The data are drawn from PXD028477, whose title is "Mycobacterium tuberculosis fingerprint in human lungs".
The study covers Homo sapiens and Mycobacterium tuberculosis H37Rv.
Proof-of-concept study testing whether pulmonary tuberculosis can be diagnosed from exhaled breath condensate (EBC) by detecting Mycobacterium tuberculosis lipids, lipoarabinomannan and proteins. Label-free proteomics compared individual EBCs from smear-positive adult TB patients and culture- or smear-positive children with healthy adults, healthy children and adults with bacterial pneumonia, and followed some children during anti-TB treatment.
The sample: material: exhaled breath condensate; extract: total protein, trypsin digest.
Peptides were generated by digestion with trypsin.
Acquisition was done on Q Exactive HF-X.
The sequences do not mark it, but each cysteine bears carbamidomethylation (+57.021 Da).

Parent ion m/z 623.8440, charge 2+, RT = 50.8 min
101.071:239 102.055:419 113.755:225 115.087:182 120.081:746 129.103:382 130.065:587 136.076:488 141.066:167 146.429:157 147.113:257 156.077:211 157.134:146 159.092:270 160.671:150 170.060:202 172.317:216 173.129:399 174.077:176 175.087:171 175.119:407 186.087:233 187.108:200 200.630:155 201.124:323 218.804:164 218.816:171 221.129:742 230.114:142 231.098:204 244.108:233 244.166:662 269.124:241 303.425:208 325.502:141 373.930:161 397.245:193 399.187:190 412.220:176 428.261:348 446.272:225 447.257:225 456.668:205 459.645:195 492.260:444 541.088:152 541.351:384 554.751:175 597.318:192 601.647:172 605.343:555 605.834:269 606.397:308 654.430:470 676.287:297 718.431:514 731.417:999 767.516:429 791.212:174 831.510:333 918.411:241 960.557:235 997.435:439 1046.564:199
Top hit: GGATELLLAM(ox)VR
ID confidence: almost certain
Modified residues: oxidation on M10
Monoisotopic mass: 1245.6751 Da
Precursor error: -1.3 ppm
Cleavages seen: 7 of 11
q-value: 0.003
From protein: Conserved protein (Rv0332, O07256)
Taxon: Mycobacterium tuberculosis
Fragment assignments: y5 (605.34), y6 (718.43), y6-CH4SO (654.43), y4 (492.26), y7-CH4SO (767.52), Imm-E (102.06), y1 (175.12), y4-CH4SO (428.26), y7 (831.51), b4-H2O (269.12), y8 (960.56), b3 (186.09)